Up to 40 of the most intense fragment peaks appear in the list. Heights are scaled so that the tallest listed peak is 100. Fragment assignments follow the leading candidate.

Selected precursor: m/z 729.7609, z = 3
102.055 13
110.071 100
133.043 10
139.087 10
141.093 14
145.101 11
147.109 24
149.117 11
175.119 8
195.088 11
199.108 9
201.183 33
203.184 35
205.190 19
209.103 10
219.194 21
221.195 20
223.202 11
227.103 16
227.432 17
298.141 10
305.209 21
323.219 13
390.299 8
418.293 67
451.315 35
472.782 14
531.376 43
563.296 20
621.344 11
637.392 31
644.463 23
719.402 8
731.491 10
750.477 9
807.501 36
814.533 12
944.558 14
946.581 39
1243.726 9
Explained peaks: immonium E 102.06; immonium H 110.07; internal HG 195.09; internal PE-CO 199.11; internal AH 209.10; internal PE 227.10; cleaved tag 305.21; a1 390.30; b1 418.29; y1 451.32; y5++ 472.78; b2 531.38; y8++ 621.34; y2 637.39; b3 644.46; b11++ 719.40; b4 731.49; y3 750.48; y4 807.50; b5-H2O 814.53; y5 944.56; b6 946.58; b9 1243.73
Best match: [iTRAQ8plex]-LILSTNPEAHGLWK[iTRAQ8plex]
ID confidence: 0.99
Formula: C87[13C]14H163N25[15N]2O26; Monoisotopic mass: 2186.2673 Da; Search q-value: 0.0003; Observed mass: 2186.261 Da; Order taken from the database: T5-N6, P7-A9

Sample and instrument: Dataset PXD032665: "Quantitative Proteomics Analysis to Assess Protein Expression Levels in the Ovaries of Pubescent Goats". Sample from Capra hircus. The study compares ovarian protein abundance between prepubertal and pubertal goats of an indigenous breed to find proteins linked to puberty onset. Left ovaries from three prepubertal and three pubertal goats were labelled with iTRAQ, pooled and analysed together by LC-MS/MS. The sample: strain: Anhui white goat; material: ovary; itraq mix: prepubertal and pubertal ovaries. The proteins had been digested by trypsin. Data acquired on Q Exactive HF.